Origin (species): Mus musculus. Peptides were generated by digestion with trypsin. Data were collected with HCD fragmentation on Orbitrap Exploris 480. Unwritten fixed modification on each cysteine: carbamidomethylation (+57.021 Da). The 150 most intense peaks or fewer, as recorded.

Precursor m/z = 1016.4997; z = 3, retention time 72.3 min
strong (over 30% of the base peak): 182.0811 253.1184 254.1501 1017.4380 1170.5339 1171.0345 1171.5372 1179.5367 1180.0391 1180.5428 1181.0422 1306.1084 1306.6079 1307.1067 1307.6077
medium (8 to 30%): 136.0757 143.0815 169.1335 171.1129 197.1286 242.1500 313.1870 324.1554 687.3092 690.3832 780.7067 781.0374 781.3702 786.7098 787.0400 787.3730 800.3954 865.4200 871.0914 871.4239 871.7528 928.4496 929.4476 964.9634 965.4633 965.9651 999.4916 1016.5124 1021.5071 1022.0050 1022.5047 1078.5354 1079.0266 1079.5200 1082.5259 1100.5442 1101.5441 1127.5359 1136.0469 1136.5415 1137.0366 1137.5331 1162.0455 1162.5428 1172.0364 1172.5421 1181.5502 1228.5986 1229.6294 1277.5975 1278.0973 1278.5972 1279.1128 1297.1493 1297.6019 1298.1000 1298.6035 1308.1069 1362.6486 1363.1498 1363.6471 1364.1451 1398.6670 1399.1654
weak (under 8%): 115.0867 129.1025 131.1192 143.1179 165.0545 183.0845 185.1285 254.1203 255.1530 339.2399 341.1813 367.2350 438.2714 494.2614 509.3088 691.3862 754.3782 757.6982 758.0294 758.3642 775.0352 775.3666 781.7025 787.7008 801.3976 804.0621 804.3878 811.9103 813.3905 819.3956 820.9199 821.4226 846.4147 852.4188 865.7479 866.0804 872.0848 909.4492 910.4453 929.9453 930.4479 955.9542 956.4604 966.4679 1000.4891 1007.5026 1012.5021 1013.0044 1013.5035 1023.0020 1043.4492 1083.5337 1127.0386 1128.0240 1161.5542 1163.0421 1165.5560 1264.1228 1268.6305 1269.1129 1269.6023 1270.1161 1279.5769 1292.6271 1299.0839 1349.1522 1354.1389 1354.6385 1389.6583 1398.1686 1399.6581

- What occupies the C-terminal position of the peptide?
  Y, tyrosine.

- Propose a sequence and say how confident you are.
  ESGYLHIQATKPDTVGCALNDSPVGLAAY [very high, 99%]

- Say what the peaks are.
  b25^2+ iso1: 1306.6079
b25^2+ iso2: 1307.1067
b22-H2O^2+ iso1: 1171.0345
y1: 182.0811
b25^2+: 1306.1084
b22-H2O^2+ iso2: 1171.5372
b22-H2O^2+: 1170.5339
y2: 253.1184
internal PVG: 254.1501
b25^2+ iso3: 1307.6077
b21^2+ iso1: 1136.5415
b19^2+ iso1: 1022.0050
b24^2+ iso1: 1278.0973
b19^2+: 1021.5071
b21^2+: 1136.0469
b21^2+ iso2: 1137.0366
b22-H2O^2+ iso3: 1172.0364
internal IQ: 242.1500
b26^2+ iso1: 1363.1498
b25-NH3^2+: 1297.6019
internal PV-CO: 169.1335
b24^2+ iso2: 1278.5972
b26^2+ iso2: 1363.6471
b25-NH3^2+ iso1: 1298.1000
b19^2+ iso2: 1022.5047
b24^2+: 1277.5975
imm(Y): 136.0757
internal IQA: 313.1870
b27^2+ iso1: 1398.6670
b7: 800.3954
b8: 928.4496
b18^2+ iso1: 965.4633
y3: 324.1554
b10: 1100.5442
y7: 690.3832
b9: 999.4916
b8 iso1: 929.4476
b20^2+: 1078.5354
internal AA: 143.0815
b18^2+: 964.9634
b27^2+ iso2: 1399.1654
b26^2+: 1362.6486
internal PV: 197.1286
y25-H2O^2+: 1297.1493
internal GL: 171.1129
b25-NH3^2+ iso2: 1298.6035
b10-H2O: 1082.5259
b6: 687.3092
b21^2+ iso3: 1137.5331
b21-NH3^2+: 1127.5359
b10 iso1: 1101.5441
b26^2+ iso3: 1364.1451
b18^2+ iso2: 965.9651
b18-NH3^2+: 956.4604
b9 iso1: 1000.4891
b19^2+ iso3: 1023.0020
b24-NH3^2+: 1269.1129
internal GL-CO: 143.1179
b27^2+: 1398.1686
internal PVGL: 367.2350
b8 iso2: 930.4479
internal AA-CO: 115.0867
internal PVGLA: 438.2714
b15^2+: 820.9199
b19-H2O^2+: 1012.5021
b7 iso1: 801.3976
y1 iso1: 183.0845
b18-H2O^2+: 955.9542
b27^2+ iso3: 1399.6581
b26-NH3^2+: 1354.1389
b15^2+ iso1: 821.4226
b19-H2O^2+ iso1: 1013.0044
y5: 494.2614
b8-H2O: 910.4453
internal PVGLAA: 509.3088
b10-H2O iso1: 1083.5337
b24-H2O^2+: 1268.6305
b19-H2O^2+ iso2: 1013.5035
y14-H2O: 1389.6583
b15-H2O^2+: 811.9103
y2 iso1: 254.1203
b26-NH3^2+ iso1: 1354.6385
b21-H2O^2+: 1127.0386
b18^2+ iso3: 966.4679
internal PVG iso1: 255.1530
internal AL: 185.1285
internal KPD: 341.1813
y7 iso1: 691.3862